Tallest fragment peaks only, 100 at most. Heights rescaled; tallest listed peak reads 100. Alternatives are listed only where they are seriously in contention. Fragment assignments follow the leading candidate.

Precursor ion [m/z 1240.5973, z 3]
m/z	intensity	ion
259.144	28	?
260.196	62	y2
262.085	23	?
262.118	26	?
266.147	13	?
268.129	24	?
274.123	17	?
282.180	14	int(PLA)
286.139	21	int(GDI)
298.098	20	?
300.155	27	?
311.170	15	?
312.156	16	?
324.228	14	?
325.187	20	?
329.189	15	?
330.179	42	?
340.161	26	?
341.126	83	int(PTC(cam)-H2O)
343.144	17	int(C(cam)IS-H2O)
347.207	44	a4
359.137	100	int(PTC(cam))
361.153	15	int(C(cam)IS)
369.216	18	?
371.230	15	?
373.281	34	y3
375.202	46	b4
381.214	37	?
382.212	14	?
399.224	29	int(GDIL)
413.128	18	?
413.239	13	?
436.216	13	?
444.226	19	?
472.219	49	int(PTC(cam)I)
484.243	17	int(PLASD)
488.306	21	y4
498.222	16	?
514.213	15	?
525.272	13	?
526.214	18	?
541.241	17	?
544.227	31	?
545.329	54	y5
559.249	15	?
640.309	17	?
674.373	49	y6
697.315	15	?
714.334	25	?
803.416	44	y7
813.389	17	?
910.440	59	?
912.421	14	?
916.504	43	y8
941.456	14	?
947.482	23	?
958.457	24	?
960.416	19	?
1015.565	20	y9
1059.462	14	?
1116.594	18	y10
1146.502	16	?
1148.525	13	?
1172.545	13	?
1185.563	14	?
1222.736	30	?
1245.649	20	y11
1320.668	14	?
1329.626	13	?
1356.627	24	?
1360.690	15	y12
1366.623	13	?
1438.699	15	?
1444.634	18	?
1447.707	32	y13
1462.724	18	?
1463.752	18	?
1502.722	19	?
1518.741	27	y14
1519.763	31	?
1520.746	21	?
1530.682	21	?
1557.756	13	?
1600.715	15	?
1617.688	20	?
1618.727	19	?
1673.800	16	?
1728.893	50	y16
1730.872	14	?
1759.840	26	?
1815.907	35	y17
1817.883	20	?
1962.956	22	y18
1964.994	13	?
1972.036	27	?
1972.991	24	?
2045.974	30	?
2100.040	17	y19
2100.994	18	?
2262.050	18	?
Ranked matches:
1) GVAFPTC(cam)ISVNNTVC(cam)HFSPLASDETVLEEGDILK	near certain
Modifications: carbamidomethylation on C7 and carbamidomethylation on C15
Monoisotopic mass: 3718.7859 Da
Precursor error: -4.2 ppm
Share of listed intensity explained: 41%
Bonds covered: 18 of 33
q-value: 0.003
Order taken from the database: G1-F4, P5-C15, P19-L20, L33-K34

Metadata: Digestion was done with trypsin. The spectra were recorded with HCD fragmentation.